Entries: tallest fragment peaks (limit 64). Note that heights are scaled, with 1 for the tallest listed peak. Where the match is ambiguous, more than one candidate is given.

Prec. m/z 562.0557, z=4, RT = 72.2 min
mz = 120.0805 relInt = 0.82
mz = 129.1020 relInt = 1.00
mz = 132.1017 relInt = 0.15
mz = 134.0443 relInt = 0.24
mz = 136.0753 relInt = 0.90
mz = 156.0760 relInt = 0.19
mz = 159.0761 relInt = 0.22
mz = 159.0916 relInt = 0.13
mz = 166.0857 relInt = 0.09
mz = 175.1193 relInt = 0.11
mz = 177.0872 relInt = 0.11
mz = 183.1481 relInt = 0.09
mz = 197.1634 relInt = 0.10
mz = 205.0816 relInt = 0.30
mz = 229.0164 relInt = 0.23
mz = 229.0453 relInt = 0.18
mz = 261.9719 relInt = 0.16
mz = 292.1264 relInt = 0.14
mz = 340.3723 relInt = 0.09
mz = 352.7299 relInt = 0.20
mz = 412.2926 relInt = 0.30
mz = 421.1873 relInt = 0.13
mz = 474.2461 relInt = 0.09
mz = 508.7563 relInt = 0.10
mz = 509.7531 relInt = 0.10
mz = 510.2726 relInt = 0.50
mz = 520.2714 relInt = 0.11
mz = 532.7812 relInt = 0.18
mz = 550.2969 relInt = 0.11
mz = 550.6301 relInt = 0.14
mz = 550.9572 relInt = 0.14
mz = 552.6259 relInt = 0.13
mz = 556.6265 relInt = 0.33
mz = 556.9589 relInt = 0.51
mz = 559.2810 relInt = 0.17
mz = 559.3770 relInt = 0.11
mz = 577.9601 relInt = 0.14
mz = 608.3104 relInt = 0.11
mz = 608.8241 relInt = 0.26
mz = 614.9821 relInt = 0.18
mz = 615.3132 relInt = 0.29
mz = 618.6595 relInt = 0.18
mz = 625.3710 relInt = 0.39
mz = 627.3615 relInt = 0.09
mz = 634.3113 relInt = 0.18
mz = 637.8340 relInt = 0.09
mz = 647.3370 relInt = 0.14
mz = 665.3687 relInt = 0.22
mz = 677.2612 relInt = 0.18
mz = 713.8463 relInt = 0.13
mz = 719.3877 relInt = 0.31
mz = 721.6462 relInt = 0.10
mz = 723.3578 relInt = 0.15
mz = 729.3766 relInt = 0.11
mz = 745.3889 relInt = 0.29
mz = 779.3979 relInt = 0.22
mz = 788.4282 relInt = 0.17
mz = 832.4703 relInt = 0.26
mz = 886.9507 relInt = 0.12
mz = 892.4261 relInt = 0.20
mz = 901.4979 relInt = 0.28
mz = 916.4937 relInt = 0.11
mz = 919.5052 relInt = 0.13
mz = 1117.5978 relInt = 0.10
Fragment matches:
  510.2726 y4
  647.3370 y5 +H
  509.7531 y8(2+) +EEL
  559.2810 y9(2+) +V
  608.8241 y10(2+) +V
  665.3687 y11(2+) +I
  625.3710 b7
  788.4282 b8 +Y
  916.4937 b9 +Q
  120.0805 b3-H2O(2+)
  136.0753 immonium Y
Assignment: KGAPISAYQIVVEELHPHRT
P(correct): 0.90
Also possible: none close
Chemical formula: C101H161N29O29
Monoisotopic mass: 2244.2015 Da
Precursor error: -3.5 ppm
Matched intensity: 28%
Bonds covered: 8 of 19
Organism: Homo sapiens
Neutral mass: 2244.194 Da
Residues whose order the peaks leave open: K1-A7, E13-L15, P17-T20
Likely also present: KAVIFC(cam)LSAD (2+), giving y1 134.0443, y2 205.0816, b4 412.2926, b6 719.3877, b7 832.4703, b8 919.5052

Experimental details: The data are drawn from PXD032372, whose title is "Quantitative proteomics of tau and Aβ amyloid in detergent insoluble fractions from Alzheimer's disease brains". Taxonomy: Homo sapiens. The sample: material: frontal cortex; clinical group: Alzheimer's disease. Protease used: Lys-N. Instrument: Orbitrap Eclipse (fragmentation by HCD).